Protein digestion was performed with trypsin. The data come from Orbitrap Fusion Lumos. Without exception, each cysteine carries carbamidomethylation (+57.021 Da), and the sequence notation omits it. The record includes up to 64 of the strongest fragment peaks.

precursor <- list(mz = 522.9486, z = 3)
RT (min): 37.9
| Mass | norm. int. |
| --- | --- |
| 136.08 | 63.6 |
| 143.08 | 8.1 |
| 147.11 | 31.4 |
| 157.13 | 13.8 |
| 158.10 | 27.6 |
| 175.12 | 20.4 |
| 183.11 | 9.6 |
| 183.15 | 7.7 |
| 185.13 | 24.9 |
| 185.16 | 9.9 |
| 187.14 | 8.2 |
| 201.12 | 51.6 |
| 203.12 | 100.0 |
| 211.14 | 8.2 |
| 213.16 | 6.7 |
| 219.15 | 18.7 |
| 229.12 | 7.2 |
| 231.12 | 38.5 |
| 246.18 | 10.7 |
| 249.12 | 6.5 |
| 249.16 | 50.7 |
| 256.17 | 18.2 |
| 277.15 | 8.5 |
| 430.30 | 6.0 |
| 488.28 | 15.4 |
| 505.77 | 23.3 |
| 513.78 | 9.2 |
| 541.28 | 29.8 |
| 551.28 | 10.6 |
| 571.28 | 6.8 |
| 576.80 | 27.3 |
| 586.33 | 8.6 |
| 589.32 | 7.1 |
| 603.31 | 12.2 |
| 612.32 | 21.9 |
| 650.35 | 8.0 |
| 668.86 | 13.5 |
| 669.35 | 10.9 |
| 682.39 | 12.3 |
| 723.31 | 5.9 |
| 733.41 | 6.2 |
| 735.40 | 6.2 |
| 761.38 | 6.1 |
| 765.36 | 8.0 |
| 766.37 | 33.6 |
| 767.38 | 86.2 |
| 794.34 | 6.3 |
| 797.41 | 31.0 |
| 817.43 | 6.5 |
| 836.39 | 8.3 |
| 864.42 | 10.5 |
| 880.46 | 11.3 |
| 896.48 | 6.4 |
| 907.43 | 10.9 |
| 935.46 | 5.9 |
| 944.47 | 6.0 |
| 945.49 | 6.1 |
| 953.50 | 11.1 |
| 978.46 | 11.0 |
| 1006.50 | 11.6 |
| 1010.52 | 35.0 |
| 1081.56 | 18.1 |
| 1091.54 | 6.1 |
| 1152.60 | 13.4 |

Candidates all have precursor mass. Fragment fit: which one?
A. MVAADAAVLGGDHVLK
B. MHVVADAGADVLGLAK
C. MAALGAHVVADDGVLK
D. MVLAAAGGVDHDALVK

It's D: MVLAAAGGVDHDALVK.

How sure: almost certain
Assignments: 147.11: y1, 203.12: a2, 231.12: b2, 246.18: y2, 256.17: internal LAA, 430.30: y4, 505.77: y10²⁺, 541.28: y11²⁺, 576.80: y12²⁺, 603.31: y13-H2O²⁺, 612.32: y13²⁺, 682.39: y6, 797.41: y7, 896.48: y8, 953.50: y9, 1010.52: y10, 1081.56: y11, 1152.60: y12